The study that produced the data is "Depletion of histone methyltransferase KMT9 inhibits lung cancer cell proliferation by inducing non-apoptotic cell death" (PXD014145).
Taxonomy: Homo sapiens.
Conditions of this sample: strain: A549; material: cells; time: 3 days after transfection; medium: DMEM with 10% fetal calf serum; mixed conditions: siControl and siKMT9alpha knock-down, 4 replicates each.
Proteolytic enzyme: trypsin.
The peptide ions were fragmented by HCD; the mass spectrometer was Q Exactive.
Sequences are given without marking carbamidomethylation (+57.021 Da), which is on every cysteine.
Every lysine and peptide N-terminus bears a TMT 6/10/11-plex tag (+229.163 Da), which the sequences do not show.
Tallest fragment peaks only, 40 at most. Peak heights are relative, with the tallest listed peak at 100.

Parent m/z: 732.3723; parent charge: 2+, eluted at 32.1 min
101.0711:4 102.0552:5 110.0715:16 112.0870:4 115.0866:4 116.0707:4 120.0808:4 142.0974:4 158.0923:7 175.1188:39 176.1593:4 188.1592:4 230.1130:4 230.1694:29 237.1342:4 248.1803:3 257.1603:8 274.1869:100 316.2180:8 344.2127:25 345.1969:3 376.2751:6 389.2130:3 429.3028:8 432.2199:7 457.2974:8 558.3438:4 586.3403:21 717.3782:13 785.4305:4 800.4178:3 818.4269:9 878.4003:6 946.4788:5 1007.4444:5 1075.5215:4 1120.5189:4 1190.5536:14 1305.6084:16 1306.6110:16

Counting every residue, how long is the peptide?
Number of residues: 10.

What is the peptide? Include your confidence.
NIEMTQEDVR
Match probability: 0.99

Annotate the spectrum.
101.0711 -> immonium Q | 102.0552 -> immonium E | 112.0870 -> immonium R-17 | 158.0923 -> y1-17 | 175.1188 -> y1 | 230.1130 -> int TQ | 230.1694 -> cleaved tag | 257.1603 -> y2-17 | 274.1869 -> y2 | 316.2180 -> a1 | 344.2127 -> b1 | 389.2130 -> y3 | 429.3028 -> a2 | 457.2974 -> b2 | 558.3438 -> a3 | 586.3403 -> b3 | 717.3782 -> b4 | 800.4178 -> b5-18 | 818.4269 -> b5 | 878.4003 -> y7 | 946.4788 -> b6 | 1007.4444 -> y8 | 1075.5215 -> b7 | 1120.5189 -> y9 | 1190.5536 -> b8

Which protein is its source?
U5 small nuclear ribonucleoprotein 200 kDa helicase (SNRNP200, O75643), residues 638 to 647.